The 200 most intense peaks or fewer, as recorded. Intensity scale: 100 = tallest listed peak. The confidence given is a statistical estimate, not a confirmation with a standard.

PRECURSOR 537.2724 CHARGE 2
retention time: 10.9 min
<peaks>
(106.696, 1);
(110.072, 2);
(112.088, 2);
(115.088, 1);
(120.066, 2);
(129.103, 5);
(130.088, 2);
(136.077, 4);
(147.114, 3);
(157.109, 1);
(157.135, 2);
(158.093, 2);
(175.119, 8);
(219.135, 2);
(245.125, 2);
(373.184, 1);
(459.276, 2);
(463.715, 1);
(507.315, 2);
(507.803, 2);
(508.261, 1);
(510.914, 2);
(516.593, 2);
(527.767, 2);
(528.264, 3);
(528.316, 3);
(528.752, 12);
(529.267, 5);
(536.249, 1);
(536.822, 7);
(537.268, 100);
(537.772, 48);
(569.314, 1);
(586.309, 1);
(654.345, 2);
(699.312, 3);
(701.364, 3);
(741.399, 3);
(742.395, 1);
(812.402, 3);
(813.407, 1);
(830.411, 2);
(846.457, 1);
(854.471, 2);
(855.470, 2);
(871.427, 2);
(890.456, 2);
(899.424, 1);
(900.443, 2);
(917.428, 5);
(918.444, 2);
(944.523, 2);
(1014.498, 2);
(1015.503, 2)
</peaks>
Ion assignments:
175.119 y1 +R
701.364 y5
830.411 y6 +E
917.428 y7 +S
373.184 b3 +RSE
699.312 b5 +YY
812.402 b6 +L
899.424 b7 +S
157.109 y1-H2O
158.093 y1-NH3
245.125 y2-NH3
528.264 precursor-H2O++
528.752 precursor-NH3++
112.088 immonium R-NH3
136.077 immonium Y
813.407 b6 13C
Sequence: RSEYYLSR - 99%
Modifications: none | Calculated mass: 1072.5302 Da | Matched intensity: 19% | Bond coverage: 6 of 7 | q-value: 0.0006 | Source protein: Methyltransferase domain protein (DEACI_2052, A0A8S0XD67) | Organism: Acididesulfobacillus acetoxydans | Order not fixed by the main ion series: none

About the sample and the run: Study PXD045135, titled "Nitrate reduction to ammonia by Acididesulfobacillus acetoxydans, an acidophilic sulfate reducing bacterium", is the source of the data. Source species: Acididesulfobacillus acetoxydans. Sample conditions: strain: DSM 29876; material: cells; medium: anoxic basal medium with glycerol and yeast extract; time: mid-exponential phase; treatment: nitrate as electron acceptor (20 mM nitrate). Proteolysis: trypsin. Instrument and fragmentation method: Orbitrap Exploris 480, HCD.